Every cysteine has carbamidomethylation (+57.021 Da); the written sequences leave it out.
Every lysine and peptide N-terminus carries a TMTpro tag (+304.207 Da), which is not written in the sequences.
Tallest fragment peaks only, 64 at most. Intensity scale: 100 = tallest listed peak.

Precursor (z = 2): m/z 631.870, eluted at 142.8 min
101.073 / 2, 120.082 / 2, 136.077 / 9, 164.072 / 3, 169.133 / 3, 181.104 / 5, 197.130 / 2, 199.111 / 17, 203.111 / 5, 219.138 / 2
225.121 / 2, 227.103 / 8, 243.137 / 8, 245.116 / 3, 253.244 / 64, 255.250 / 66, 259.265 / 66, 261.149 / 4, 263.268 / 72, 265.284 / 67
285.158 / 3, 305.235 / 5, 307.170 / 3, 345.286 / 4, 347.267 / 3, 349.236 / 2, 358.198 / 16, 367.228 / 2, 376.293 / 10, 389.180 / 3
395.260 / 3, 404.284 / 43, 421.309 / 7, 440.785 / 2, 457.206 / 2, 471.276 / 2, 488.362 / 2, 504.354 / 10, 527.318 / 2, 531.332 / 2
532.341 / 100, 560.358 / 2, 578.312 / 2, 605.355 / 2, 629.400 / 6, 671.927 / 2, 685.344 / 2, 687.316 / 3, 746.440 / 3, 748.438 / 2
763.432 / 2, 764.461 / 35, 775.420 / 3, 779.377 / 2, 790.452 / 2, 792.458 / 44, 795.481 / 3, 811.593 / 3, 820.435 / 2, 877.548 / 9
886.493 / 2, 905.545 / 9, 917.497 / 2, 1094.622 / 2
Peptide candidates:
1) VQPYIPEL (prob. 98%)
Modified residues: only the fixed ones
Formula: C54[13C]7H96N10[15N]2O16
Matched intensity: 40%
Cleavages seen: 6 of 7
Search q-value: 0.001
Specificity: one end was not made by the enzyme
What each peak is: 261.149 = y2 +EL | 358.198 = y3 +P | 471.276 = y4 +I | 404.284 = b1 +V | 532.341 = b2 +Q | 629.400 = b3 +P | 792.458 = b4 +Y | 905.545 = b5 +I | 243.137 = y2-H2O | 775.420 = b4-NH3 | 376.293 = a1 | 504.354 = a2 | 764.461 = a4 | 877.548 = a5 | 389.180 = int(QPY) | 136.077 = imm Y

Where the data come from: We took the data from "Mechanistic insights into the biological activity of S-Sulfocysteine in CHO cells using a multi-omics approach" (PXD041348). This sample is of Cricetulus griseus origin. Sample details: run type: fraction series; strain: CHO-K1 GS; material: cells; extract: tryptic peptides, high pH reversed-phase fraction; fraction: fraction 2. The sample was digested using trypsin. Instrument of acquisition: timsTOF Pro.